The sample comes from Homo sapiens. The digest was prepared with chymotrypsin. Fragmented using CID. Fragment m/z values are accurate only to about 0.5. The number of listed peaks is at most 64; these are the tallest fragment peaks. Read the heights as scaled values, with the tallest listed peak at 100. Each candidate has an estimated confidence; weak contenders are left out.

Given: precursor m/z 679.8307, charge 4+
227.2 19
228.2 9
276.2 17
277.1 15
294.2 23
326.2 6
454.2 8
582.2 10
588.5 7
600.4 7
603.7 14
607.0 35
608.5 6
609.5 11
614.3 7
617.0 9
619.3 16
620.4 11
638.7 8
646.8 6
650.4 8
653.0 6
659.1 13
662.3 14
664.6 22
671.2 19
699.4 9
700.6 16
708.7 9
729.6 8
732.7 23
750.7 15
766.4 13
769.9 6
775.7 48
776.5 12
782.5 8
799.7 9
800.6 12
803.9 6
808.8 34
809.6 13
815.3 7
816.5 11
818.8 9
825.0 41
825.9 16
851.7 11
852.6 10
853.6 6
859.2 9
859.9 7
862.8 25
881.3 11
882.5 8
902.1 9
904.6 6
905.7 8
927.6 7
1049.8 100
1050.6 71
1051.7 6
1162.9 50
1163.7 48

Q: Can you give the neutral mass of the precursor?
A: It comes to 2715.294 Da, via (m/z − 1.00728) × 4.

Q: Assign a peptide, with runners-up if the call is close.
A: MISRTPEVTCVVVDVSHEDPEVQF
Posterior probability: 0.99
Alternative assignments: none found

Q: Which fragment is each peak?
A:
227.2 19 b2-H2O
228.2 9 ?
276.2 17 y2-H2O
277.1 15 ?
294.2 23 y2
326.2 6 ?
454.2 8 ?
582.2 10 ?
588.5 7 ?
600.4 7 ?
603.7 14 ?
607.0 35 ?
608.5 6 ?
609.5 11 b11++
614.3 7 ?
617.0 9 ?
619.3 16 y5
620.4 11 ?
638.7 8 ?
646.8 6 ?
650.4 8 ?
653.0 6 ?
659.1 13 b12++
662.3 14 ?
664.6 22 ?
671.2 19 ?
699.4 9 b13-H2O++
700.6 16 ?
708.7 9 b13++
729.6 8 ?
732.7 23 ?
750.7 15 y13++
766.4 13 ?
769.9 6 ?
775.7 48 b21+++
776.5 12 ?
782.5 8 ?
799.7 9 y14++
800.6 12 ?
803.9 6 ?
808.8 34 b22+++
809.6 13 ?
815.3 7 ?
816.5 11 ?
818.8 9 ?
825.0 41 y22+++
825.9 16 ?
851.7 11 y15++
852.6 10 ?
853.6 6 ?
859.2 9 b16++
859.9 7 ?
862.8 25 ?
881.3 11 ?
882.5 8 ?
902.1 9 y16++
904.6 6 ?
905.7 8 ?
927.6 7 b17++
1049.8 100 b19++
1050.6 71 ?
1051.7 6 ?
1162.9 50 b21++
1163.7 48 ?

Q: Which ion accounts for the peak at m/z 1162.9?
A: m/z 1162.9 is identified as b21++, representing the first 21 residues (MISRTPEVTCVVVDVSHEDPE), charge 2+.